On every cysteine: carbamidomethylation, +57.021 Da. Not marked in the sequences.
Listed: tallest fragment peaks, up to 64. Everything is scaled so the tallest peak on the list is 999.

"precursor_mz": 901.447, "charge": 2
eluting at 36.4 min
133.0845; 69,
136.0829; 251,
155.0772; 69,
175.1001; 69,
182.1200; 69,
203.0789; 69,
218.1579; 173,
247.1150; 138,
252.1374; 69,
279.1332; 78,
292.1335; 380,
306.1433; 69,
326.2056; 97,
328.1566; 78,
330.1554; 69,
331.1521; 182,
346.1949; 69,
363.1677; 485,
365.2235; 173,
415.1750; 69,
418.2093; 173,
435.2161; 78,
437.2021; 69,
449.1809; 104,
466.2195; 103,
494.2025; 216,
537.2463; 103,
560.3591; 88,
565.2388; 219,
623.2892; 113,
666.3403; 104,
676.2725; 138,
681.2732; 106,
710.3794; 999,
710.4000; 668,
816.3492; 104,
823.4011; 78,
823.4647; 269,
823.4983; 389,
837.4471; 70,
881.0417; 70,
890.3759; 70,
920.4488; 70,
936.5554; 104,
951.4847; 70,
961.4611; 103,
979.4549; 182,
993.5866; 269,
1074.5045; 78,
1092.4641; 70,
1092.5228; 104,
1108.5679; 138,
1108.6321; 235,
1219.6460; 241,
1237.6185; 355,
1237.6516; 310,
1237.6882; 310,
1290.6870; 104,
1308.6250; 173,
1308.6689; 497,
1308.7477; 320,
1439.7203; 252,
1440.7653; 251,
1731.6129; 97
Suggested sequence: GAYAMAEDGLLPTFFAK, 99%
Modified residues: none; Chemical formula: C84H124N18O24S; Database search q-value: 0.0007; Order not fixed by the main ion series: G1-A2, P12-F14, A16-K17
Ions assigned:
- y2, 218.1579
- b3, 292.1335
- internal AYA, 306.1433
- b4, 363.1677
- y3, 365.2235
- a5, 466.2195
- b5, 494.2025
- a6, 537.2463
- b6, 565.2388
- b7-18, 676.2725
- y6, 710.3794
- y7, 823.4647
- y15^2, 837.4471
- y8, 936.5554
- b10, 979.4549
- y9, 993.5866
- b11-18, 1074.5045
- b11, 1092.5228
- y10, 1108.6321
- y11-18, 1219.6460
- y11, 1237.6516
- y12-18, 1290.6870
- y12, 1308.6689
- y13, 1439.7203

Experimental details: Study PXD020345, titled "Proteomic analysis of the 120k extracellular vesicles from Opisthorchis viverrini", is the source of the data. The analysed material came from Opisthorchis viverrini. Sample details: material: 120k extracellular vesicles from adult worm excretory/secretory products; medium: RPMI 1640 with 1% glucose; extract: intravesicular cargo proteins (sonication release); fraction: gel slice 2. Proteins were digested with trypsin. For these measurements the instrument was TripleTOF 6600.